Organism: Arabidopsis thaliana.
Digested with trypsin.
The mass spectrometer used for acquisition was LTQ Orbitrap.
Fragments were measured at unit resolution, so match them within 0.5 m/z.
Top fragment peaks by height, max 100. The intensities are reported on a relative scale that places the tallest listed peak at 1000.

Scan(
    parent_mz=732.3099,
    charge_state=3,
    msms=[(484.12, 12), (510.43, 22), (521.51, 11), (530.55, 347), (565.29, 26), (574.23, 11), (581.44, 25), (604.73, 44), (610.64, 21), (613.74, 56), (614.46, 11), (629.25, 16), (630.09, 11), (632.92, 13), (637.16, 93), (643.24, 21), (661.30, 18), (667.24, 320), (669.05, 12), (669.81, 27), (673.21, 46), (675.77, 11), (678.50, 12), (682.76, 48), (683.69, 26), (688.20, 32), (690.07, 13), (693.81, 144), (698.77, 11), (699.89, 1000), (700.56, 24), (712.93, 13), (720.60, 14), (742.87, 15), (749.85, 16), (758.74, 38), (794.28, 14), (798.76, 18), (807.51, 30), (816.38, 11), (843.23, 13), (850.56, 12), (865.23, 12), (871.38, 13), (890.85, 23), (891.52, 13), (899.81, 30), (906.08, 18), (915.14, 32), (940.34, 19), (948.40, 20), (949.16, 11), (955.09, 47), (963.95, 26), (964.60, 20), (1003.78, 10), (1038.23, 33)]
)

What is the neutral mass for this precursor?
2193.908 Da, obtained as 3 × (m/z − 1.00728).

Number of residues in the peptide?
Residue count: 18.

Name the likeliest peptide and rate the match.
GIES[+79.9663]DEEES[+79.9663]PPRKAPTHR [confident]

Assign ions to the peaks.
mz,ion
510.43,y4
530.55,y9(2+)
581.44,y5
613.74,y10(2+)
693.81,y12-H3PO4(2+)
699.89,precursor-H3PO4(3+)
807.51,y13(2+)
963.95,y16-H3PO4(2+)
1038.23,b9-H3PO4

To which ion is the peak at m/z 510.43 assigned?
The ion y4 accounts for m/z 510.43: the last 4 residues (PTHR), charge 1+.

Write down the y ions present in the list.
y4, y5, y9, y10 and y13.

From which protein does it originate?
Protein LEO1 homolog (VIP4, Q9FNQ0), residues 597 to 614 (shared; other genes: 2).

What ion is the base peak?
m/z 699.89 is identified as precursor-H3PO4(3+), representing the whole peptide after loss of phosphoric acid.